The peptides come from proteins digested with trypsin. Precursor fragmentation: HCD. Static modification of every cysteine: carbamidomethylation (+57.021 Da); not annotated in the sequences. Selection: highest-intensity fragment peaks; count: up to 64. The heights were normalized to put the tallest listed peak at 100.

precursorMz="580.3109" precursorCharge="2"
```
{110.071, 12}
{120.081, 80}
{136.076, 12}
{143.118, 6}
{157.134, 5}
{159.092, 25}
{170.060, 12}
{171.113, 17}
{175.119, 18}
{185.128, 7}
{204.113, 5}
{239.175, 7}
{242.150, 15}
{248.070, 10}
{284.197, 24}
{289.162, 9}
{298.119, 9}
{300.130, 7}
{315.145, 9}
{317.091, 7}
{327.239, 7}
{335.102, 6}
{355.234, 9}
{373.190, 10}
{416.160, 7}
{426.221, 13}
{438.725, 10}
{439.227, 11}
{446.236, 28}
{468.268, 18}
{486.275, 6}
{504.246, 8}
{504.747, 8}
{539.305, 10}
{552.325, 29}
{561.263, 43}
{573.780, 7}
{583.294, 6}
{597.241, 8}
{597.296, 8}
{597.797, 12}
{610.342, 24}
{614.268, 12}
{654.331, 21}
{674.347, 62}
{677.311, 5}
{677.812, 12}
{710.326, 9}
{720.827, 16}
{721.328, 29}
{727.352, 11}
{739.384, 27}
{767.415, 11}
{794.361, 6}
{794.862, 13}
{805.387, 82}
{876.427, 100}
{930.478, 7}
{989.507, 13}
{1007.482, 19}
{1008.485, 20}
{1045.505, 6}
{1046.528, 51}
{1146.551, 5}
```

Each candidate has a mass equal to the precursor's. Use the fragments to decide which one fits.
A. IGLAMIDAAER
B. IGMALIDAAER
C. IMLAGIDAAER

Option A.

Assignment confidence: 99%
Ion assignments:
m/z 143.12: a2
m/z 157.13: int LA-CO
m/z 171.11: b2
m/z 175.12: y1
m/z 185.13: int LA
m/z 242.15: int GLA
m/z 284.20: b3
m/z 327.24: a4
m/z 355.23: b4
m/z 373.19: int GLAM
m/z 446.24: y4
m/z 468.27: b5-H2O
m/z 486.28: b5
m/z 561.26: y5
m/z 674.35: y6
m/z 767.42: b8-H2O
m/z 805.39: y7
m/z 876.43: y8
m/z 989.51: y9
m/z 1046.53: y10